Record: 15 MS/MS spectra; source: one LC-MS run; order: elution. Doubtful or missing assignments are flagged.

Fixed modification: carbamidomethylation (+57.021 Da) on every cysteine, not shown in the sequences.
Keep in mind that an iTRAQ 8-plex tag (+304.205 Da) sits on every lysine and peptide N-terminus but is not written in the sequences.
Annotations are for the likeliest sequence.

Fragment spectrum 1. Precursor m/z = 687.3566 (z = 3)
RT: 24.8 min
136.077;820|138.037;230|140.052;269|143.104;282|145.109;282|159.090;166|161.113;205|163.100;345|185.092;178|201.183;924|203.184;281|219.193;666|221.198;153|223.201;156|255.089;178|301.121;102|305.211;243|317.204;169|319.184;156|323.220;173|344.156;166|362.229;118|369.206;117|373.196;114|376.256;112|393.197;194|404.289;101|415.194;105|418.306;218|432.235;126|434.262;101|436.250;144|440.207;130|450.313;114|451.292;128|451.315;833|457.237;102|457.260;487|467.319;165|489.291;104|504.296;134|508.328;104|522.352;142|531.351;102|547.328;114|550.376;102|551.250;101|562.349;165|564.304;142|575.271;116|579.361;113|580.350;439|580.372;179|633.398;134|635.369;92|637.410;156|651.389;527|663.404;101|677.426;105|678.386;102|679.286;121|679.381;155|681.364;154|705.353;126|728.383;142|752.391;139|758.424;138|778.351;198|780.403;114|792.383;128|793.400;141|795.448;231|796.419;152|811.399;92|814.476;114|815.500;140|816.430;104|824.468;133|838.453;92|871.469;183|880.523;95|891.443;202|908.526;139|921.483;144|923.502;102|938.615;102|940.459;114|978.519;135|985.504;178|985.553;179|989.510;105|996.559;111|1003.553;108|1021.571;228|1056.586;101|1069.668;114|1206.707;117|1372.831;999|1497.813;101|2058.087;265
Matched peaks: -
Interpretation: no peptide assigned

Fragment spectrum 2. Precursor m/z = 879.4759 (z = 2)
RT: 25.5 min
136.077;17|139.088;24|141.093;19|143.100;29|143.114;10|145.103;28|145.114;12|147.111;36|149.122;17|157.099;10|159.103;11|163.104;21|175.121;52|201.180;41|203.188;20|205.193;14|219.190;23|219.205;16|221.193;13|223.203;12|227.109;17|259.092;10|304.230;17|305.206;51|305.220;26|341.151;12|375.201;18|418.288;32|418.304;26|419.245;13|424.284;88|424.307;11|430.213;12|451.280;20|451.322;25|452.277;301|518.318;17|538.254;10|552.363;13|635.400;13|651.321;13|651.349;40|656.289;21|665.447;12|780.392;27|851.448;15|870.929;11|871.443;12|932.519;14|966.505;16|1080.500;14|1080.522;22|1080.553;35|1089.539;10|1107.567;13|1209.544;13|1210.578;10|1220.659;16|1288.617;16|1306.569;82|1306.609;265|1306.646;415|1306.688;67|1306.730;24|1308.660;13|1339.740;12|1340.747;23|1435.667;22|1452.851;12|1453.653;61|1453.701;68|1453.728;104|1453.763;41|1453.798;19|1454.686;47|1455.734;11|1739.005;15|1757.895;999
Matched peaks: -
Interpretation: no peptide assigned

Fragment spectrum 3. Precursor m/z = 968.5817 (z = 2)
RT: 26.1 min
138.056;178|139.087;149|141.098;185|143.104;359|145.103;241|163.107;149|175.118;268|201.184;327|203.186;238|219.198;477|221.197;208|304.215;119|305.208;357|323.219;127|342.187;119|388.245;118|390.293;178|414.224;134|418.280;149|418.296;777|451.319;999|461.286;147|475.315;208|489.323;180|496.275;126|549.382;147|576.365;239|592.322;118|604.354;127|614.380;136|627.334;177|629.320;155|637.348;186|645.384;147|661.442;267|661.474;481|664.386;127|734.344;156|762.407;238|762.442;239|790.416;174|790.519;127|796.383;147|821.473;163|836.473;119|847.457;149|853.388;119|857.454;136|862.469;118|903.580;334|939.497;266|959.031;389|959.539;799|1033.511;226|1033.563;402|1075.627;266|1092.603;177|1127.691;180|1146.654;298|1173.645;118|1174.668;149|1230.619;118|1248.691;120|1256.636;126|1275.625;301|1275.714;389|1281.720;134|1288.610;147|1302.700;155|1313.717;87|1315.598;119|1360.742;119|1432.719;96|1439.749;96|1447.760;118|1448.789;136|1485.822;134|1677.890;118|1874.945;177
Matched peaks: 418.296 (b1); 451.319 (y1); 576.365 (b3); 661.442 (y3); 762.442 (b5); 903.580 (y5); 1033.563 (b8); 1075.627 (y7); 1360.742 (y10); 1485.822 (b12)
Interpretation: IASGEVGDLEPLK - low, 40%

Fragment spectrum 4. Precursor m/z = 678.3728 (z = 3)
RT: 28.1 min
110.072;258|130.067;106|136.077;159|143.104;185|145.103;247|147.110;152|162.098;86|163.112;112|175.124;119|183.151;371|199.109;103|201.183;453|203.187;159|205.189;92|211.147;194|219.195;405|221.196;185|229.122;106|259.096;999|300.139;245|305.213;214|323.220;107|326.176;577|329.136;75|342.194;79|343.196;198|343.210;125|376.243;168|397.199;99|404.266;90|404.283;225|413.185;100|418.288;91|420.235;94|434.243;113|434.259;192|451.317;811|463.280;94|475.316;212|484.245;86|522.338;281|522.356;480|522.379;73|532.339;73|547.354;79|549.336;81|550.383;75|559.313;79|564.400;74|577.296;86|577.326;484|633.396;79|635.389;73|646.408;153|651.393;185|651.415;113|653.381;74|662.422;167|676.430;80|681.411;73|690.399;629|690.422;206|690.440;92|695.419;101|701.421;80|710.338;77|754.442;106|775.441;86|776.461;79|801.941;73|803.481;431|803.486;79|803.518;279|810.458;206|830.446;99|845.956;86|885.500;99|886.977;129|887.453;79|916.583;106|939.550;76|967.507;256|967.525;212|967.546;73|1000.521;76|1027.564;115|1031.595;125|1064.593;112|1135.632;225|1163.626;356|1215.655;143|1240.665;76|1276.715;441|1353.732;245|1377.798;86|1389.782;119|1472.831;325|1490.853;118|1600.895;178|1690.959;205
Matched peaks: 136.077 (Y immonium); 305.213 (cleaved tag); 376.243 (b1); 451.317 (y1); 463.280 (b2); 522.356 (y2); 549.336 (a3); 559.313 (b3-H2O); 577.326 (b3); 690.399 (b4); 803.486 (b5); 916.583 (b6); 1031.595 (b7); 1215.655 (b9-H2O)
Interpretation: ASNILLDSDYNAK isolated at M+1 - high, 90%
Share of listed intensity explained: 20%
Backbone bonds with an ion: 9 of 12
Order not shown by the fragments: S8-N11

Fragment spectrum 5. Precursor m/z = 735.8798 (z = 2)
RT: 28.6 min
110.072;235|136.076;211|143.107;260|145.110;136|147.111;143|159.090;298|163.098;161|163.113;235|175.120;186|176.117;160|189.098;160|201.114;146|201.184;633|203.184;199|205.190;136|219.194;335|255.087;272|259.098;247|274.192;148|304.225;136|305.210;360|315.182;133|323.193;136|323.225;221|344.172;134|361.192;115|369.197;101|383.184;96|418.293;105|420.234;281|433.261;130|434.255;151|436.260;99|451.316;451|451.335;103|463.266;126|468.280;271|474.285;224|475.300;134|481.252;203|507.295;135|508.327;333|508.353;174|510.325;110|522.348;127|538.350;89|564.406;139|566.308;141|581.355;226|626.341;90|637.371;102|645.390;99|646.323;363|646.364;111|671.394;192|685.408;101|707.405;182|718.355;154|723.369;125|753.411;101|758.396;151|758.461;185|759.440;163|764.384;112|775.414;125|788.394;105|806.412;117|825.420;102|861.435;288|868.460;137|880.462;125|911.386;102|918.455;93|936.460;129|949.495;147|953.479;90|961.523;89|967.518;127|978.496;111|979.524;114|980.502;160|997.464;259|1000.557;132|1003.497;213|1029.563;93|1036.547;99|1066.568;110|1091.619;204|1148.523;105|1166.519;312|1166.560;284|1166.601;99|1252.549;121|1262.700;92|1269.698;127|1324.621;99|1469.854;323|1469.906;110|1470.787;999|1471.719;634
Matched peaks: 136.076 (Y immonium); 159.090 (W immonium); 175.120 (y1); 305.210 (cleaved tag); 344.172 (y2-NH3); 361.192 (y2); 468.280 (b1); 474.285 (y3); 581.355 (b2); 646.323 (y5); 825.420 (b4); 997.464 (b6); 1003.497 (y8)
Interpretation: YIEDGDLWR - low, 60%

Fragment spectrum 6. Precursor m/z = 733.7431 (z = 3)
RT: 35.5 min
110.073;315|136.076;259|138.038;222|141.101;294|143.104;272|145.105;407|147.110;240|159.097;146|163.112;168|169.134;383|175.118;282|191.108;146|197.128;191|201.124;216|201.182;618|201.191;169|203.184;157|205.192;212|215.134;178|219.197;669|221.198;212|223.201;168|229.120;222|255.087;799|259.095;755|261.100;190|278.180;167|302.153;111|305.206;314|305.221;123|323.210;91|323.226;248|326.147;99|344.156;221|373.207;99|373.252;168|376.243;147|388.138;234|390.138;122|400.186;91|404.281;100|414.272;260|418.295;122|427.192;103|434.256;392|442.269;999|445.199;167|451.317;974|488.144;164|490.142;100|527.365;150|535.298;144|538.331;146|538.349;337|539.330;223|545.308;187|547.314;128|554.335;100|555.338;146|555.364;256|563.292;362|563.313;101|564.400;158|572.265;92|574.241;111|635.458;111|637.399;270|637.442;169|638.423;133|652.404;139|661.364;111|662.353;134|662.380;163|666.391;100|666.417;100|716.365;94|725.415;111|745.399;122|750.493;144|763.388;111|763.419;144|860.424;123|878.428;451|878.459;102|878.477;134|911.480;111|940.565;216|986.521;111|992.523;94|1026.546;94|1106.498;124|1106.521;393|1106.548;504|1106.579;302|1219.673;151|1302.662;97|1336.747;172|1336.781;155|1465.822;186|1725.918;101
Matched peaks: 434.256 (b1); 451.317 (y1); 535.298 (a2); 538.331 (y7-H2O 2+); 538.349 (y2); 563.292 (b2); 652.404 (y9-H2O 2+); 745.399 (b4-H2O); 750.493 (y4); 763.419 (b4); 860.424 (b5-H2O); 878.428 (b5); 1106.548 (b7); 1302.662 (b9-H2O)
Interpretation: EEVTDLDITEIVSK - very high, 98%
Share of listed intensity explained: 19%
Backbone bonds with an ion: 8 of 13
Order not shown by the fragments: V3-T4, L6-D7, I8-E10, I11-V12

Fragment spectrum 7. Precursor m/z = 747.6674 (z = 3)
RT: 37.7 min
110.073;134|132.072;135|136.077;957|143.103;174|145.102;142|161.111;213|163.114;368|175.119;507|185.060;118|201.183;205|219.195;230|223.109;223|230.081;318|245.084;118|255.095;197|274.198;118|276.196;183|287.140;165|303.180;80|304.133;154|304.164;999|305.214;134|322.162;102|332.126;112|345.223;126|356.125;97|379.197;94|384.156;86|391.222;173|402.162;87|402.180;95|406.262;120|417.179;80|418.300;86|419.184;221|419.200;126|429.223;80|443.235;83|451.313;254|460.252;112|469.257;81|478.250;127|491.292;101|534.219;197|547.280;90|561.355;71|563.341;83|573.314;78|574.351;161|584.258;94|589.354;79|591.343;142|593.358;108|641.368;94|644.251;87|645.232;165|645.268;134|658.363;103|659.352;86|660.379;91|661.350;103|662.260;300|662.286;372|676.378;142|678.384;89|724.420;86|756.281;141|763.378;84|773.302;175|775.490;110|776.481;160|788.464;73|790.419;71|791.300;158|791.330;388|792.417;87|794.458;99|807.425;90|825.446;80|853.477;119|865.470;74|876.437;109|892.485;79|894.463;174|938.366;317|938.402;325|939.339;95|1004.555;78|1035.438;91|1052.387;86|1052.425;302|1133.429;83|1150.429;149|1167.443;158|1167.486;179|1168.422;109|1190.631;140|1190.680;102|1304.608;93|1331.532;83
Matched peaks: -
Interpretation: not identified

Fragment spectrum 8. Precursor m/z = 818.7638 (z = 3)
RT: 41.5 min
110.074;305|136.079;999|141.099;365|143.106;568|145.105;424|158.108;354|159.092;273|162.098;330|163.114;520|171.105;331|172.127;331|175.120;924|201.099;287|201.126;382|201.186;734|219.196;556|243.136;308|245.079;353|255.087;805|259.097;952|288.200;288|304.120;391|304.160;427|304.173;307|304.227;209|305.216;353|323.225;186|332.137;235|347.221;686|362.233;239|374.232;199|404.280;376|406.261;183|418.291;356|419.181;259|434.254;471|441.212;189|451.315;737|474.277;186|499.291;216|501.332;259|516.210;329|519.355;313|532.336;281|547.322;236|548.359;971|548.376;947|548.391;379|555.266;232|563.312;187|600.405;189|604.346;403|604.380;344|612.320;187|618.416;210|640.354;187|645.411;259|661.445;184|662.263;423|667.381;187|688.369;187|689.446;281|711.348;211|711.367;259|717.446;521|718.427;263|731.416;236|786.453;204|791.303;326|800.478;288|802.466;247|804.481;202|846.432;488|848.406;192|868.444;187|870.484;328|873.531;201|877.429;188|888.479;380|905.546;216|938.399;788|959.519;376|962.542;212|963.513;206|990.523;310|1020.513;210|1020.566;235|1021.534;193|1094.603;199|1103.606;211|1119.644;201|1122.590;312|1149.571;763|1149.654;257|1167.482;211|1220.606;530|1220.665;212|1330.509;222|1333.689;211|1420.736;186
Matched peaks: 175.120 (y1); 304.160 (y2); 305.216 (cleaved tag); 418.291 (b1); 501.332 (b2-H2O); 600.405 (b3-H2O); 618.416 (b3); 731.416 (y6); 786.453 (b5-H2O); 804.481 (b5); 846.432 (y7); 959.519 (y8); 1220.606 (b9-NH3)
Interpretation: LTVEGSQMSEEIDLSLNER - high, 85%
Share of listed intensity explained: 14%
Backbone bonds with an ion: 8 of 18
Order not shown by the fragments: T2-V3, E4-G5, S6-E11, L14-N17

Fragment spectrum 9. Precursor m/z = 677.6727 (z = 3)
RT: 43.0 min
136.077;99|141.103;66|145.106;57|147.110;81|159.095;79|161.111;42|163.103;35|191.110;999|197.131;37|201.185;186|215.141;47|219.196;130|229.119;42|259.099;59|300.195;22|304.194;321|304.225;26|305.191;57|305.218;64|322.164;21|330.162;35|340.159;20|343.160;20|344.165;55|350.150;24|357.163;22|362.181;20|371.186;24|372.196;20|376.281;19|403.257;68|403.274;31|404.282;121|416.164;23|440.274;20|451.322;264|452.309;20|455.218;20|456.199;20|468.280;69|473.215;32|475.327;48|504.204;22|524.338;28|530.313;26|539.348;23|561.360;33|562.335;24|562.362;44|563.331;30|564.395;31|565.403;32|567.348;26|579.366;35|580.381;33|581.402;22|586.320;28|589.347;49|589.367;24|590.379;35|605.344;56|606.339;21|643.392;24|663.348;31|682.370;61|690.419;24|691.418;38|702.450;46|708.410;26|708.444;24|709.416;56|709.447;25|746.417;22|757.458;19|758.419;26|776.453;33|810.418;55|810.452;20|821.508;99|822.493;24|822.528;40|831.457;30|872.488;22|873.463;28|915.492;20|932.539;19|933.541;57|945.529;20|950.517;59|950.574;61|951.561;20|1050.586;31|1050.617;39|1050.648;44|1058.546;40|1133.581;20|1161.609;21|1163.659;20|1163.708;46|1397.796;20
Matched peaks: 136.077 (Y immonium); 159.095 (W immonium); 468.280 (b1); 530.313 (y5); 539.348 (a2); 567.348 (b2); 643.392 (y6); 682.370 (b3); 1058.546 (y9)
Interpretation: YVDQYWDNLNALGR - low, 55%

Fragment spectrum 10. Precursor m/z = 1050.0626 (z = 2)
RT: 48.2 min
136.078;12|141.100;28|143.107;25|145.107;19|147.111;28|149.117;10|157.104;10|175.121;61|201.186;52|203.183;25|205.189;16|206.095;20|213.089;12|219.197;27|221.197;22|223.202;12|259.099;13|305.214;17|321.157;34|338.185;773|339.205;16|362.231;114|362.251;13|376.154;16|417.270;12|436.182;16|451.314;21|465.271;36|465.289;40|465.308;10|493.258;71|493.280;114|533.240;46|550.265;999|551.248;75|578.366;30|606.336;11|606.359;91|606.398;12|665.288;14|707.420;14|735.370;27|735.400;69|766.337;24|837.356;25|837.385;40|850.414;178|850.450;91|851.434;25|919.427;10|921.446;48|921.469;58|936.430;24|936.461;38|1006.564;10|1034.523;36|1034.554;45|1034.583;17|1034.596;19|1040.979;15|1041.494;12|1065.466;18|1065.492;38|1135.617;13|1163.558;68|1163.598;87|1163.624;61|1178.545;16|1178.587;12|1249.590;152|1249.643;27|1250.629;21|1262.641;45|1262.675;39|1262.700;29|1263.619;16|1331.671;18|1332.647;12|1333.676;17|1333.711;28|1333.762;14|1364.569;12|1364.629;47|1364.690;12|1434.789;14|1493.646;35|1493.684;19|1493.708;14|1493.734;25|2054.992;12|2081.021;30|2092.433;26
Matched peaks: -
Interpretation: no reliable match

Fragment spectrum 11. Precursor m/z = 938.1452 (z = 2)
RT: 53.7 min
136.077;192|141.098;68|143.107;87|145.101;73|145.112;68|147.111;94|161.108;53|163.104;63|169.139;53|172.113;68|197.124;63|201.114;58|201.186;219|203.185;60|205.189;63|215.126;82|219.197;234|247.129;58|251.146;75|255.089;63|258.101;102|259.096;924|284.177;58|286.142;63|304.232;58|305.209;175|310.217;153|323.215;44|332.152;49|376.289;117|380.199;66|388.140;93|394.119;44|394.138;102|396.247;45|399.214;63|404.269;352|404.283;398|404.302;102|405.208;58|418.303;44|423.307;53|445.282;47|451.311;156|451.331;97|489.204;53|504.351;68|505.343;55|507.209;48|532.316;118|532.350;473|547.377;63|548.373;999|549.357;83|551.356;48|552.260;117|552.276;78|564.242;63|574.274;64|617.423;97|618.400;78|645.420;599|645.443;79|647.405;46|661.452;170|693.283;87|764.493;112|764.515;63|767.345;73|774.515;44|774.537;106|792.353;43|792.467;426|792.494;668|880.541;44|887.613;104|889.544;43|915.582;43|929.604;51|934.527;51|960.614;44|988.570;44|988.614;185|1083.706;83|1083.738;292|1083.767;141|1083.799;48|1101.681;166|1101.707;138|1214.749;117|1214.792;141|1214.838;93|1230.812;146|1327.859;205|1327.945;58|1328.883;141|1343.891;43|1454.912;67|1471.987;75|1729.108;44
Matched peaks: 305.209 (cleaved tag); 451.311 (y1); 504.351 (a2); 532.350 (b2); 548.373 (y2); 551.356 (b4 2+); 661.452 (y3); 774.537 (y4); 929.604 (parent-NH3 2+); 1083.706 (b4-H2O); 1101.707 (b4); 1214.792 (b5); 1327.859 (b6); 1343.891 (y6)
Interpretation: ARHKLLPK - moderate, 70%

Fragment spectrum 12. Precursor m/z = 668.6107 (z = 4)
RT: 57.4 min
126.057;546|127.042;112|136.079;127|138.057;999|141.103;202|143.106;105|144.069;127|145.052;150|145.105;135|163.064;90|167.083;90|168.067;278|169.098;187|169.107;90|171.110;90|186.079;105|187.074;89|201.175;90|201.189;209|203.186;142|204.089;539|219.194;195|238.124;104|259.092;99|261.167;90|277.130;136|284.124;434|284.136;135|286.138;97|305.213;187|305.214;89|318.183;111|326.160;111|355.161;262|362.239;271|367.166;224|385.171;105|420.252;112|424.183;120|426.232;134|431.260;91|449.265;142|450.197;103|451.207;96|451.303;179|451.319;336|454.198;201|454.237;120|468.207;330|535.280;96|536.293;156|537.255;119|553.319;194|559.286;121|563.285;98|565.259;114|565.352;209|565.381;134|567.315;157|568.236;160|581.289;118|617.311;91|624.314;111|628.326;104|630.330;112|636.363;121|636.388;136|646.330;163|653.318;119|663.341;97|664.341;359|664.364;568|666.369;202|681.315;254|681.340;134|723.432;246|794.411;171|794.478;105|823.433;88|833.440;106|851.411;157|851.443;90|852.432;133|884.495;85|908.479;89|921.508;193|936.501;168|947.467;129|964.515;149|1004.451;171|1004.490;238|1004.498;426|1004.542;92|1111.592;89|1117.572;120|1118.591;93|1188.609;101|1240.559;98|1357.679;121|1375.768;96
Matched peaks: -
Interpretation: unassigned

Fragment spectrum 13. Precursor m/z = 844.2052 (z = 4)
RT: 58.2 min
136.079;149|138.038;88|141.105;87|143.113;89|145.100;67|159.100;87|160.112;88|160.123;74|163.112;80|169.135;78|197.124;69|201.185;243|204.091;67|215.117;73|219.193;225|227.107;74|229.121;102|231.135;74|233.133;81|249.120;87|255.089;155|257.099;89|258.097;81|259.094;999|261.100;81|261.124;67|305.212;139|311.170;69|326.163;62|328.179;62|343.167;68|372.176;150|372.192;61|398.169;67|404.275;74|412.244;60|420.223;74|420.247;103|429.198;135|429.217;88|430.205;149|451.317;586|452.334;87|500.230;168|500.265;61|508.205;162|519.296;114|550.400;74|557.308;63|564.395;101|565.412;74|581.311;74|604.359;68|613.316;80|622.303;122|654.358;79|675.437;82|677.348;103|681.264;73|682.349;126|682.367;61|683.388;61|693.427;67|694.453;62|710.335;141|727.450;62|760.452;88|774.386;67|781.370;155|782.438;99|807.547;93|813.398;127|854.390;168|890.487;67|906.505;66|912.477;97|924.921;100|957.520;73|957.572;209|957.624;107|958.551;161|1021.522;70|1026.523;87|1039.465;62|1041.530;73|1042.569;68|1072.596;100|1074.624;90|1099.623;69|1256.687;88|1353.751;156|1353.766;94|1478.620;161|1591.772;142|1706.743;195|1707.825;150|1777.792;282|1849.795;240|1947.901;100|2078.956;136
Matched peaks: 305.212 (cleaved tag); 420.247 (b1); 451.317 (y1); 564.395 (y2); 890.487 (b5); 1021.522 (b6)
Interpretation: DIVEEMGFGALENVPEM(ox)NVSNTLLK - low, 60%

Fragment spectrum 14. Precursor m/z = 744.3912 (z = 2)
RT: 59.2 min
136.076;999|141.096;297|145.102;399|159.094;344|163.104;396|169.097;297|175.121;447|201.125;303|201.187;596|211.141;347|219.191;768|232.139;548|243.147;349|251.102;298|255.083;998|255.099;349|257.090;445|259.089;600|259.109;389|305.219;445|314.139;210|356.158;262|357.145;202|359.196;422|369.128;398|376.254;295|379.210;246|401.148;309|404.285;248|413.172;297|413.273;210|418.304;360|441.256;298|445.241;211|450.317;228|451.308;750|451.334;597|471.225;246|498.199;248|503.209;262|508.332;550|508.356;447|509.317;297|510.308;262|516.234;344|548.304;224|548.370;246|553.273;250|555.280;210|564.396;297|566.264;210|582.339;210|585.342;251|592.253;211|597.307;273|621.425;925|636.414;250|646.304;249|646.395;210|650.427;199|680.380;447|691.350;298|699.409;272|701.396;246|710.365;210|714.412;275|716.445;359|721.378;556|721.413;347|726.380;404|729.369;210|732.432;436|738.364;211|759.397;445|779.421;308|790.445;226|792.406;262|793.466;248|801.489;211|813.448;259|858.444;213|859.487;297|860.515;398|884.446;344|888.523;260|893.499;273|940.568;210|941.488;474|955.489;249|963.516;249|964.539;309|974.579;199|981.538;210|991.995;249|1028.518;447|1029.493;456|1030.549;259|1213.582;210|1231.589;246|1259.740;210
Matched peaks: -
Interpretation: unknown

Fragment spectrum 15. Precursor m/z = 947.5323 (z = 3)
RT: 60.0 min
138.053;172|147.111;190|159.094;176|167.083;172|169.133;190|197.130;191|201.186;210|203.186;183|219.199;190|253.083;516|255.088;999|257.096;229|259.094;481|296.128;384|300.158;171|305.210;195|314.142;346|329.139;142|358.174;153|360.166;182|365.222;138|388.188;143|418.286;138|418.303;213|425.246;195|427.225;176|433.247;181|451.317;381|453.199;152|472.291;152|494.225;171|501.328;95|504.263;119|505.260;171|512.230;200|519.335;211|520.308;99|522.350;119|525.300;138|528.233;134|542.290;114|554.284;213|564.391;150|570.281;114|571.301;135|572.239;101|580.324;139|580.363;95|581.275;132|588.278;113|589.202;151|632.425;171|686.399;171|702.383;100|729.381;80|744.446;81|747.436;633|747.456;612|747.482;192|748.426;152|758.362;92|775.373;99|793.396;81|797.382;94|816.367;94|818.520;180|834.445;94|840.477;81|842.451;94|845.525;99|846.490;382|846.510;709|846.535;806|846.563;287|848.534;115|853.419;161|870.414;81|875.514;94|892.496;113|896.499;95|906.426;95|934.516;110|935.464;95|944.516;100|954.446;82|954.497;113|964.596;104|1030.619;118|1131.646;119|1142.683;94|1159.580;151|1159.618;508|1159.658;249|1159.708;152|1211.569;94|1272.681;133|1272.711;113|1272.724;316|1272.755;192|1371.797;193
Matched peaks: -
Interpretation: not identified

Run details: The biological source of the sample is Arachis hypogaea. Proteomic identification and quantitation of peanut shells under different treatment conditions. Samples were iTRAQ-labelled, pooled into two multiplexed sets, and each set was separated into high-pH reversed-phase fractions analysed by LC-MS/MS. Cleaved with trypsin. Instrument for these spectra: TripleTOF 5600.